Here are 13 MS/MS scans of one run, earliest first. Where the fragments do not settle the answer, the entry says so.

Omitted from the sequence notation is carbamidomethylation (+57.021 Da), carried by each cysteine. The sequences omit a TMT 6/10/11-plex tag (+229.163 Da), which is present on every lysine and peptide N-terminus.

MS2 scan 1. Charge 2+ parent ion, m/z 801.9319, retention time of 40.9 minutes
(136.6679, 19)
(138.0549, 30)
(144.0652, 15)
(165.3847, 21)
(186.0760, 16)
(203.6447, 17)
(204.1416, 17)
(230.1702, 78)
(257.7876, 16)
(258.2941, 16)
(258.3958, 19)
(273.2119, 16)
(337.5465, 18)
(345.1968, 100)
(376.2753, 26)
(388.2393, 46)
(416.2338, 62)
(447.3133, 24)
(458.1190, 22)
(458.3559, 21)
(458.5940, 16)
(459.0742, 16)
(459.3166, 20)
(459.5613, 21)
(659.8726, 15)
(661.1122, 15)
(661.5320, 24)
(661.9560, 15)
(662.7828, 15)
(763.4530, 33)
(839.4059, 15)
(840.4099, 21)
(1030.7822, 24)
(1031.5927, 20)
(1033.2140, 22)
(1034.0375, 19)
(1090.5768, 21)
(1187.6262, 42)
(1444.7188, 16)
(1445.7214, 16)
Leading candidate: DAPGPGDSTQAK via the M+1 peak 0.80
Interpreted peaks: 230.1702 [whole tag], 345.1968 [b1], 376.2753 [y1], 388.2393 [a2], 416.2338 [b2], 447.3133 [y2], 763.4530 [y5], 839.4059 [b7], 840.4099 [b7 isotope]

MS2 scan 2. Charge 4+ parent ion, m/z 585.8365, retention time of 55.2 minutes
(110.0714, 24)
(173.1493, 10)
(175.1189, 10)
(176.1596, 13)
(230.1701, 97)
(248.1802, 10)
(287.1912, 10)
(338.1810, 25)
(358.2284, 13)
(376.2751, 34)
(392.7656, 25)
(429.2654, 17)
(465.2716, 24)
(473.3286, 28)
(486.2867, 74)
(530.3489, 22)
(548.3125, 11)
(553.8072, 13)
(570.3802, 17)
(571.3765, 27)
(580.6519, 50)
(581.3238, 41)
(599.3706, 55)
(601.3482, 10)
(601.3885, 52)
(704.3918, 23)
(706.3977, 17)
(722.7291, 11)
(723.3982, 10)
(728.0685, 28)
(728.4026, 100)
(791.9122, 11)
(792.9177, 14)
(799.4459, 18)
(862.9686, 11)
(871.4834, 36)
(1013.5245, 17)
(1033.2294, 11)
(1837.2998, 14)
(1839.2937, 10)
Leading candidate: GAAGLP(ox)GP(ox)KGDRGDAGPK 0.70
Interpreted peaks: 230.1701 [whole tag], 287.1912 [b1], 358.2284 [b2], 376.2751 [y1], 429.2654 [b3], 465.2716 [y7++], 473.3286 [y2], 486.2867 [b4], 530.3489 [y3], 571.3765 [a5], 580.6519 [b14+++], 581.3238 [y13+++], 599.3706 [b5], 601.3885 [y4], 706.3977 [b11++], 862.9686 [y13-NH3++], 871.4834 [y13++]

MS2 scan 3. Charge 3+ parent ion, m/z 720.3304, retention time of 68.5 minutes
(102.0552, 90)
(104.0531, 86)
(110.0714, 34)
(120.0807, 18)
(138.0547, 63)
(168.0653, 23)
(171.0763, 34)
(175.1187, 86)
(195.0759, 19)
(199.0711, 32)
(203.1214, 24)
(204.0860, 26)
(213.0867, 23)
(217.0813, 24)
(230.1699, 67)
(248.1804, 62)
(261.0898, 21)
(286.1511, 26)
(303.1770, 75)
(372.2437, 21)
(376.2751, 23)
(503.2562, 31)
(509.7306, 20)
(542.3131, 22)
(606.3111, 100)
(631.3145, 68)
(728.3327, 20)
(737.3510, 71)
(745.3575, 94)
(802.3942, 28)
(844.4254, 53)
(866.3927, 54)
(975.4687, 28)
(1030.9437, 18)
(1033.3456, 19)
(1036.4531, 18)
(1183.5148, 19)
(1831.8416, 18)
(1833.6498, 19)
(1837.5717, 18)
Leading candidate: M(ox)AGTMETSEMVNGAAEQR via the M+1 peak 0.98
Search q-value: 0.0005
Protein match: Spectrin beta chain, non-erythrocytic 1 (Sptbn1, Q62261)
Interpreted peaks: 102.0552 [imm E], 104.0531 [imm M], 175.1187 [y1], 199.0711 [int(SE-H2O)], 217.0813 [int(SE)], 230.1699 [whole tag], 261.0898 [int(ME)], 286.1511 [y2-NH3], 303.1770 [y2], 503.2562 [y4], 542.3131 [b4-CH4SO], 606.3111 [b4], 631.3145 [y6], 728.3327 [y7-NH3], 737.3510 [b5], 745.3575 [y7], 802.3942 [b6-CH4SO], 844.4254 [y8], 866.3927 [b6], 975.4687 [y9], 1036.4531 [b8-H2O], 1183.5148 [b9]

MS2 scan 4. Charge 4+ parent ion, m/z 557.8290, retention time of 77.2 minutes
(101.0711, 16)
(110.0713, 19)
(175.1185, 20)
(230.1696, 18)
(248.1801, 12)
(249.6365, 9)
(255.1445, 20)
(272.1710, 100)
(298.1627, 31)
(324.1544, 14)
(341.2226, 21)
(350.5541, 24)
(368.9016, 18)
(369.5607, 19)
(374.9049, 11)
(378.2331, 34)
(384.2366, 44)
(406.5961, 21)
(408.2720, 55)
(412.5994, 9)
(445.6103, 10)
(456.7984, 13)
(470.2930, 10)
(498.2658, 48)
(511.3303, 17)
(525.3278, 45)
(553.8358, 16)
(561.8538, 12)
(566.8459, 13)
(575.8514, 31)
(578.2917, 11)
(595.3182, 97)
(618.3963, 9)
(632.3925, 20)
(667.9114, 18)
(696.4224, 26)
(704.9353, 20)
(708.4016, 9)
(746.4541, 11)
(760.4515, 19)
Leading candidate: EVKPHTLAGQLPPEPR via the M+1 peak 0.99
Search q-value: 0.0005
Interpreted peaks: 101.0711 [imm Q], 110.0713 [imm H], 175.1185 [y1], 230.1696 [whole tag], 249.6365 [y4++], 255.1445 [y2-NH3], 272.1710 [y2], 298.1627 [y5++], 324.1544 [int(PPE)], 350.5541 [b5+++], 384.2366 [b6+++], 408.2720 [b3++], 445.6103 [b8+++], 456.7984 [b4++], 498.2658 [y4], 525.3278 [b5++], 566.8459 [b6-H2O++], 575.8514 [b6++], 578.2917 [y5-NH3], 595.3182 [y5], 632.3925 [b7++], 667.9114 [b8++], 696.4224 [b9++], 708.4016 [y6], 760.4515 [b10++]

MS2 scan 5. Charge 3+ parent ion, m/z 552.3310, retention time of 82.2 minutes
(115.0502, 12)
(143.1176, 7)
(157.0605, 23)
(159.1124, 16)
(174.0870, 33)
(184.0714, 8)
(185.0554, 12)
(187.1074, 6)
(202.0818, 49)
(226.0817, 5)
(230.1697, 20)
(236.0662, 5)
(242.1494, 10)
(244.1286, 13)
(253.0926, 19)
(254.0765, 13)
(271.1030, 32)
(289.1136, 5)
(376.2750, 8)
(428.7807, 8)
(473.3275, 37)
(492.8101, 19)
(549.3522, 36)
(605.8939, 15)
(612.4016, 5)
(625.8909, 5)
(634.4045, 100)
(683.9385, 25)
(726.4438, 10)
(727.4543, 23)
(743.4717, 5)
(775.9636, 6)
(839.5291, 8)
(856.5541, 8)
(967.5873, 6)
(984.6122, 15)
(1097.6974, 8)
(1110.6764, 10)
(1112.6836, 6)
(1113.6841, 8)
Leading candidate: LLACLQNVHK via the M+1 peak 0.35; else PVTDLTSAPAPK 0.10
Different peptides fit this precursor.
Interpreted peaks (best match): 230.1697 [whole tag], 376.2750 [y1], 612.4016 [y3], 726.4438 [y4], 967.5873 [y6]

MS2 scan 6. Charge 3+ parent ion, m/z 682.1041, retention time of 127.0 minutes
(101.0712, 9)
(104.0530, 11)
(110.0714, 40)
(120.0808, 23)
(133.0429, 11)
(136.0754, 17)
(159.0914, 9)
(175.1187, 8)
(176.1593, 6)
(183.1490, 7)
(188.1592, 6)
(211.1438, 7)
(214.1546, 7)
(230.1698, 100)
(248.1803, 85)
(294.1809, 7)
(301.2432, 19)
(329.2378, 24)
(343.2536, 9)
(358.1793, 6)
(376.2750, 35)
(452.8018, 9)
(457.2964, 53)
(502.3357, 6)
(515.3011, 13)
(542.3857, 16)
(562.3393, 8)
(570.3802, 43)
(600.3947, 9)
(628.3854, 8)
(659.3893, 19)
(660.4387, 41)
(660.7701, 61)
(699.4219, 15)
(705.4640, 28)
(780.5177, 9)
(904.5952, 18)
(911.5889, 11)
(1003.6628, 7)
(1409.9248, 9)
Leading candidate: VQIPIM(ox)LVGNKK via the M+1 peak 0.98
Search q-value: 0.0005
Protein match: GTP-binding protein Rheb (Rheb, Q921J2)
Interpreted peaks: 101.0712 [imm Q], 104.0530 [imm M], 230.1698 [whole tag], 301.2432 [a1], 329.2378 [b1], 358.1793 [int(PIM(ox))], 376.2750 [y1], 452.8018 [y4++], 457.2964 [b2], 502.3357 [y5++], 542.3857 [a3], 570.3802 [b3], 660.4387 [precursor-CH4SO+++], 660.7701 [precursor-CH4SO+++ isotope], 780.5177 [b5], 904.5952 [y4], 1003.6628 [y5], 1409.9248 [y9-CH4SO]

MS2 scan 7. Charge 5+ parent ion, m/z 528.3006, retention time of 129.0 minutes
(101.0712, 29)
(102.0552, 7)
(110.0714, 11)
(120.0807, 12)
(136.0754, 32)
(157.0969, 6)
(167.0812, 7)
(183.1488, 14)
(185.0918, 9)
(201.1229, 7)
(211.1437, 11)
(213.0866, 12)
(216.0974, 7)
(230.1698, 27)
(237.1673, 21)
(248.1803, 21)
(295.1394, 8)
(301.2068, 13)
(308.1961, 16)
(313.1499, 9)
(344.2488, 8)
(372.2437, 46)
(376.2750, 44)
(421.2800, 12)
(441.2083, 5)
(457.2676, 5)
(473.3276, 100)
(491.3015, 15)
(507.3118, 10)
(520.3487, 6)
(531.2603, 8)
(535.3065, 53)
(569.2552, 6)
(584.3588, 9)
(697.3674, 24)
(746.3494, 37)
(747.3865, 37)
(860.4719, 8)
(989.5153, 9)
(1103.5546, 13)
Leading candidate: AAYPDLENPPLIVTPSQQPK via the M+1 peak 0.99
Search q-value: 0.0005
Protein match: Arginine--tRNA ligase, cytoplasmic (Rars1, Q9D0I9)
Interpreted peaks: 101.0712 [imm Q], 102.0552 [imm E], 136.0754 [imm Y], 157.0969 [int(PS-CO)], 167.0812 [int(PS-H2O)], 183.1488 [int(PL-CO)], 185.0918 [int(PS)], 201.1229 [int(VT)], 211.1437 [int(PL)], 213.0866 [int(PD)], 216.0974 [int(SQ)], 230.1698 [whole tag], 237.1673 [y2++], 295.1394 [int(PSQ-H2O)], 301.2068 [b1], 308.1961 [int(PPL)], 313.1499 [int(PSQ)], 344.2488 [a2], 372.2437 [b2], 376.2750 [y1], 421.2800 [int(PPLI)], 441.2083 [int(PSQQ)], 457.2676 [y6++], 473.3276 [y2], 507.3118 [a3], 520.3487 [int(PPLIV)], 535.3065 [b3], 569.2552 [int(PDLEN)], 584.3588 [y3-NH3], 747.3865 [b5], 860.4719 [b6], 989.5153 [b7], 1103.5546 [b8]

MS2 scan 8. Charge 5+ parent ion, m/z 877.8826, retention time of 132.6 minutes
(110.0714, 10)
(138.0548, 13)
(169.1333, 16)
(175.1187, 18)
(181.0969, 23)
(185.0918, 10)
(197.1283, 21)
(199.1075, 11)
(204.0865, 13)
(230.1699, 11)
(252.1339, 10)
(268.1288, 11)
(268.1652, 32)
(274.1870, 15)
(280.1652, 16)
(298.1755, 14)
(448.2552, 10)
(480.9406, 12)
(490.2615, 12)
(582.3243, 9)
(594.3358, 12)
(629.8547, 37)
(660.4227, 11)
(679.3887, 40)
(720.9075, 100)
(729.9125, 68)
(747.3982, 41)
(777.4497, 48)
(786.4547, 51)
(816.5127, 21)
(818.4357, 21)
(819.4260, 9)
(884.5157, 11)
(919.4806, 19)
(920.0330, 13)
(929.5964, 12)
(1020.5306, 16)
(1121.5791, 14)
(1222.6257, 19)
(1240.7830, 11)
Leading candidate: EKDSAPTAVTIPVAPTVVNAAAPSTTTLTTTTAGTVSEVR via the M+1 peak 0.85
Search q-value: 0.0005
Protein match: Protein phosphatase 1 regulatory subunit 12A (Ppp1r12a, Q9DBR7)
Interpreted peaks: 169.1333 [int(PV-CO)], 175.1187 [y1], 181.0969 [int(PT-H2O)], 185.0918 [int(PS)], 197.1283 [int(PV)], 199.1075 [int(PT)], 230.1699 [whole tag], 268.1652 [int(PVA)], 274.1870 [y2], 280.1652 [int(PTV-H2O)], 298.1755 [int(PTV)], 490.2615 [y4], 582.3243 [int(PTVVNA)], 594.3358 [b7++], 629.8547 [b8++], 679.3887 [b9++], 720.9075 [b10-H2O++], 729.9125 [b10++], 747.3982 [y7], 777.4497 [b11-H2O++], 786.4547 [b11++], 818.4357 [y8], 884.5157 [b13++], 919.4806 [y9], 920.0330 [b14++], 1020.5306 [y10], 1121.5791 [y11], 1222.6257 [y12]

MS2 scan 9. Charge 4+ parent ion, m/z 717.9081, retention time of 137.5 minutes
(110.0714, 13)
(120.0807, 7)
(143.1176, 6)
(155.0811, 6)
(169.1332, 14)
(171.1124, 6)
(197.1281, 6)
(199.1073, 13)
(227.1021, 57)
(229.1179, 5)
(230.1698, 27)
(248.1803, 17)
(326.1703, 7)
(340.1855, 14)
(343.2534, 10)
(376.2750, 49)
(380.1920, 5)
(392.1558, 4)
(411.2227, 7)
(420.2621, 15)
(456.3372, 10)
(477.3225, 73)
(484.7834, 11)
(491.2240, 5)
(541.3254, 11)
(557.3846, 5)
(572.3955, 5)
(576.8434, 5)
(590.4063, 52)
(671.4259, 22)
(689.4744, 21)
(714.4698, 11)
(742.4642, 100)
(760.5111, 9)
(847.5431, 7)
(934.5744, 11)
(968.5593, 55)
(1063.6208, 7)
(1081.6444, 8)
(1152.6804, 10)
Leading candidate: IITGGAPELAVEGNGPVESSAVLTK via the M+1 peak 0.90; else IITGGAPELAVEGN(deam)GPVESSAVLTK 0.05
The extra dalton could be deamidation or an isotope peak.
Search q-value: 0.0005
Interpreted peaks (best match): 143.1176 [int(AV-CO)], 155.0811 [int(GP)], 169.1332 [int(PV-CO)], 171.1124 [int(AV)], 197.1281 [int(PV)], 199.1073 [int(PE-CO)], 227.1021 [int(PE)], 229.1179 [int(VE)], 230.1698 [whole tag], 326.1703 [int(PVE)], 340.1855 [int(PEL)], 343.2534 [b1], 376.2750 [y1], 411.2227 [int(APEL)], 456.3372 [b2], 477.3225 [y2], 557.3846 [b3], 572.3955 [y3-H2O], 590.4063 [y3], 671.4259 [b5], 689.4744 [y4], 714.4698 [a6], 742.4642 [b6], 760.5111 [y5], 847.5431 [y6], 934.5744 [y7], 968.5593 [b8], 1063.6208 [y8], 1081.6444 [b9], 1152.6804 [b10]

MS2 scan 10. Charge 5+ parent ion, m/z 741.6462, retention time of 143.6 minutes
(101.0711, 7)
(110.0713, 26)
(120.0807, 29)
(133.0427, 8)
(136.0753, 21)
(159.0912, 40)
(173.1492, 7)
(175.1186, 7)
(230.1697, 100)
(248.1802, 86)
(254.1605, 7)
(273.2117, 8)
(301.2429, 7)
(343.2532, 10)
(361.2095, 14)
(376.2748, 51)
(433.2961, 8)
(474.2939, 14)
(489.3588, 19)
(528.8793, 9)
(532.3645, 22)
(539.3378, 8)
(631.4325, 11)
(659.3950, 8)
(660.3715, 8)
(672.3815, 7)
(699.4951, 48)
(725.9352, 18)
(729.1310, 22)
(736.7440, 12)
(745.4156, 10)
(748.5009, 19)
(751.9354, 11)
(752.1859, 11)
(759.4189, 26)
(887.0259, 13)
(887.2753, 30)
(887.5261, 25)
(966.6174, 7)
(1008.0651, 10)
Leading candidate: MIWWANKEPRPPLEPQTIKPILK via the M+2 peak 0.85
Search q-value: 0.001
Protein match: Stalled ribosome sensor GCN1 (Gcn1, E9PVA8)
Interpreted peaks: 101.0711 [imm Q], 159.0912 [imm W], 230.1697 [whole tag], 361.2095 [b1], 376.2748 [y1], 474.2939 [b2], 489.3588 [y2], 528.8793 [y5++], 660.3715 [b3], 672.3815 [int(ANKE)], 699.4951 [y4], 729.1310 [y15+++], 748.5009 [y9++], 759.4189 [b8++], 966.6174 [y13++]

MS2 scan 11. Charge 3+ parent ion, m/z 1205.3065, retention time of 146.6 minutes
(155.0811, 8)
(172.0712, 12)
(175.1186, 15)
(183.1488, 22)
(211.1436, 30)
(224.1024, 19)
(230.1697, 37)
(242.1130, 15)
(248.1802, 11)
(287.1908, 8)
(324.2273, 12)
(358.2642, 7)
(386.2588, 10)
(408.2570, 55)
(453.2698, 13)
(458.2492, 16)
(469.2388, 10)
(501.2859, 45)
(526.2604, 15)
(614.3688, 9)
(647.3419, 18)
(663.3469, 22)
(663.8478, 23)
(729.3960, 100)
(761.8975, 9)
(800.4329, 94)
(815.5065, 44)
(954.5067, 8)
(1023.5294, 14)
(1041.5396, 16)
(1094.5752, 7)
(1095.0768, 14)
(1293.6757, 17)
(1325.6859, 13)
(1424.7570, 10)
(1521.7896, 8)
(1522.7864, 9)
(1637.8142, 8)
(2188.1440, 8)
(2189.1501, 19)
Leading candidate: GVDLDAPGSINGVPLLEVDLDSFEDKPWR via the M+2 peak 0.99
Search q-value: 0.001
Protein match: Pre-mRNA 3'-end-processing factor FIP1 (Fip1l1, Q9D824)
Interpreted peaks: 155.0811 [int(PG)], 172.0712 [int(NG)], 175.1186 [y1], 183.1488 [int(PL-CO)], 211.1436 [int(PL)], 224.1024 [int(PGS-H2O)], 230.1697 [whole tag], 242.1130 [int(PGS)], 287.1908 [b1], 324.2273 [int(PLL)], 358.2642 [a2], 386.2588 [b2], 408.2570 [y4++], 453.2698 [int(PLLE)], 458.2492 [y3], 469.2388 [int(PGSIN)], 501.2859 [b3], 526.2604 [int(PGSING)], 614.3688 [b4], 647.3419 [y8++], 729.3960 [b5], 800.4329 [b6], 815.5065 [y4], 954.5067 [b8], 1023.5294 [b9-H2O], 1041.5396 [b9], 1094.5752 [y16++], 1095.0768 [y16++ isotope], 1293.6757 [y8], 1325.6859 [b12], 1424.7570 [b13], 2188.1440 [y16], 2189.1501 [y16 isotope]

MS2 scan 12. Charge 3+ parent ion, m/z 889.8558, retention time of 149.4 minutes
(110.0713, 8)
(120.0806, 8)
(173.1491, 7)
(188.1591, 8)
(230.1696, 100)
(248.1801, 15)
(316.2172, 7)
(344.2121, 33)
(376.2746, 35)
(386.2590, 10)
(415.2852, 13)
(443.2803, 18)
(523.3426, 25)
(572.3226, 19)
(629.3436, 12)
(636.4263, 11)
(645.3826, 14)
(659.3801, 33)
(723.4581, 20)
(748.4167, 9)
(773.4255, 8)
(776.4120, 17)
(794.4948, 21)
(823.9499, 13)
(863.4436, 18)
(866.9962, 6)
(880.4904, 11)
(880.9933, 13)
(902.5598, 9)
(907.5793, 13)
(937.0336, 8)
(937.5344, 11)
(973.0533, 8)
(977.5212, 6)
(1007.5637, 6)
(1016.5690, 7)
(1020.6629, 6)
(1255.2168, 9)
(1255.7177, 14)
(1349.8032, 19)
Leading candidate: NVEGFSPKPMTLLASLFK via the M+1 peak 0.99
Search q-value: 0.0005
Protein match: CCA tRNA nucleotidyltransferase 1, mitochondrial (Trnt1, Q8K1J6)
Interpreted peaks: 120.0806 [imm F], 230.1696 [whole tag], 316.2172 [a1], 344.2121 [b1], 376.2746 [y1], 415.2852 [a2], 443.2803 [b2], 523.3426 [y2], 572.3226 [b3], 629.3436 [b4], 636.4263 [y3], 659.3801 [b8++], 723.4581 [y4], 748.4167 [a5], 773.4255 [b10++], 776.4120 [b5], 794.4948 [y5], 823.9499 [b11++], 863.4436 [b6], 880.4904 [b12++], 880.9933 [b12++ isotope], 902.5598 [y12++], 907.5793 [y6], 937.0336 [b13++], 937.5344 [b13++ isotope], 1007.5637 [b15-NH3++], 1020.6629 [y7], 1349.8032 [y10]

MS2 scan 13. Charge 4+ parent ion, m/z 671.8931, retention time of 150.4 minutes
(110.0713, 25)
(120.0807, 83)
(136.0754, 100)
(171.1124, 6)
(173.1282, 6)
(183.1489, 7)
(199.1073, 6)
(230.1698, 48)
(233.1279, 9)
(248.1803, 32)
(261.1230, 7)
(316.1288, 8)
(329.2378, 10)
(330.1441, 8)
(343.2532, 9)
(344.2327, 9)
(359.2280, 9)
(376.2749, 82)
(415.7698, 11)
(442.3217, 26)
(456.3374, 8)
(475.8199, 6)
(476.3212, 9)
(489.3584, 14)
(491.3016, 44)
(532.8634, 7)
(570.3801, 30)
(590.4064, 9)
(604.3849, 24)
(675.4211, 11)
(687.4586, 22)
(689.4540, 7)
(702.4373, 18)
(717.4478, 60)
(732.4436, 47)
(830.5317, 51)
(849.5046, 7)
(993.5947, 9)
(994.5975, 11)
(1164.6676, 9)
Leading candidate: VIPYFTQTPYSFLPLPTIK via the M+1 peak 0.90
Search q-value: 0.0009
Protein match: Basement membrane-specific heparan sulfate proteoglycan core protein (Hspg2, Q05793)
Interpreted peaks: 120.0807 [imm F], 136.0754 [imm Y], 171.1124 [int(TP-CO)], 199.1073 [int(TP)], 230.1698 [whole tag], 233.1279 [int(PY-CO)], 261.1230 [int(PY)], 329.2378 [b1], 344.2327 [y4++], 376.2749 [y1], 442.3217 [b2], 489.3584 [y2], 590.4064 [y3], 687.4586 [y4], 702.4373 [b4], 849.5046 [b5]

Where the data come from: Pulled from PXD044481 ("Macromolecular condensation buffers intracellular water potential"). Source species: Mus musculus. Lysis in urea, Lys-C/trypsin digestion, TMT10plex labelling, pooled, basic pH reverse-phase fractionation into 18 fractions, nanoLC-MS/MS on Q Exactive Plus, data-dependent acquisition. Sample conditions: material: primary lung fibroblasts; tmt channels: control, hypoosmotic, hyperosmotic, low temperature, high temperature (duplicates) mixed in one run. The digesting enzyme was trypsin. For these spectra the fragmentation method was HCD.